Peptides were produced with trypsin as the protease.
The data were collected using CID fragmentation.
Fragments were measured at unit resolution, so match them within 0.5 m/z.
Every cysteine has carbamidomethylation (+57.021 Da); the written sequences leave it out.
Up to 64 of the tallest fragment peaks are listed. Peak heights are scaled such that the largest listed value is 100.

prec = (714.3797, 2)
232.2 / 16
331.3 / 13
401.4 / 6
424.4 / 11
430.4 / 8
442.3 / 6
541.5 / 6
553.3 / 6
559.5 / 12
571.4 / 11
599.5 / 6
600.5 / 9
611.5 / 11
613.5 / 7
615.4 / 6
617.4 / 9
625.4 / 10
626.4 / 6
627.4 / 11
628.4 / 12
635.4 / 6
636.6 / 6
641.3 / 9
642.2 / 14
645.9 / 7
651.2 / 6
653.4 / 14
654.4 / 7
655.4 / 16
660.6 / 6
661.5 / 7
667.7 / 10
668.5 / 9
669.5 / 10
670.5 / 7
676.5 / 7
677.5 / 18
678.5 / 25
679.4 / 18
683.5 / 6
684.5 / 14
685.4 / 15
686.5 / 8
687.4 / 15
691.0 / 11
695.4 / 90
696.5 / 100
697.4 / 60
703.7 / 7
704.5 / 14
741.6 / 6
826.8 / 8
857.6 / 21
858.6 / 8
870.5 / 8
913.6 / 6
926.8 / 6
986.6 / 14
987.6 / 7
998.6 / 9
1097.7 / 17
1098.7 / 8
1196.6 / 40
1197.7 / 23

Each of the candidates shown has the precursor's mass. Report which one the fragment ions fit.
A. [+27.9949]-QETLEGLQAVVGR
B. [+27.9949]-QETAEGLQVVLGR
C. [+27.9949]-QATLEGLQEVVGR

Option C. b and y ions that find a matching peak: 9 for A, 4 for B and 16 for C.

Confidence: highly likely, 90%
Peak identities: 232.2 = y2, 331.3 = y3, 424.4 = b4-H2O, 430.4 = y4, 442.3 = b4, 553.3 = b5-H2O, 559.5 = y5, 571.4 = b5, 628.4 = b6, 636.6 = y12 2+, 669.5 = y6-H2O, 687.4 = y6, 741.6 = b7, 857.6 = y8, 858.6 = y8 isotope, 986.6 = y9, 987.6 = y9 isotope, 998.6 = b9, 1097.7 = b10, 1098.7 = b10 isotope, 1196.6 = b11, 1197.7 = b11 isotope